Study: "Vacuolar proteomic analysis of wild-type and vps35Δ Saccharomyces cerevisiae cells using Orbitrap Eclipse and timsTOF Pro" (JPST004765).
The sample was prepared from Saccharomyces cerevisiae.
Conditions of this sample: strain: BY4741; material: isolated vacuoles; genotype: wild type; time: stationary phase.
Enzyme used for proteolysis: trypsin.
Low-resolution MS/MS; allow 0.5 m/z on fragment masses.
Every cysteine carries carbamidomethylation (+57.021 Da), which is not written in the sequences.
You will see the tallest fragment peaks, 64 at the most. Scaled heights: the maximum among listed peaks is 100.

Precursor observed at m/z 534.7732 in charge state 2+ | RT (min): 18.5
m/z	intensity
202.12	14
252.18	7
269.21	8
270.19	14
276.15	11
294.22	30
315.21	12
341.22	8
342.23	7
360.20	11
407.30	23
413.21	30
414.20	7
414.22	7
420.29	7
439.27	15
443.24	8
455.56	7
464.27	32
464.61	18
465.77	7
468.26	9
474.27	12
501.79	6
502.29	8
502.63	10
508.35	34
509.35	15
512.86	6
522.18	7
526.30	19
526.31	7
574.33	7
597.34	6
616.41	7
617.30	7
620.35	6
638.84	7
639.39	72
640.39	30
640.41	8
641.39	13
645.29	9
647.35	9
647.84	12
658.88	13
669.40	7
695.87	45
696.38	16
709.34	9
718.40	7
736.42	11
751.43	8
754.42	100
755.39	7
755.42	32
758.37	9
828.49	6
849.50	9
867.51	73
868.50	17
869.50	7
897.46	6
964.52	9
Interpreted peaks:
- 754.42: y6
- 867.51: y7
- 639.39: y5
- 508.35: y4
- 413.21: b4-NH3
- 640.39: y5 iso1
- 294.22: y2
- 407.30: y3
- 868.50: y7 iso1
- 509.35: y4 iso1
- 202.12: b2
- 315.21: b3
- 736.42: y6-H2O
- 276.15: y2-H2O
- 849.50: y7-H2O
- 758.37: b7-NH3
- 645.29: b6-NH3
- 964.52: y8-NH3
- 414.20: b4-NH3 iso1
- 755.39: y6 iso1
First choice: SNLDMTIFK
Probability: 0.99
Mods: none
Chemical formula: C47H77N11O15S
Calculated monoisotopic mass: 1067.5321 Da
Error: -0.3 ppm
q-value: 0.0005
Protein match: Putative uncharacterized protein YLR173W (YLR173W, Q06247)
Location: 236-244
Neutral mass: 1067.532 Da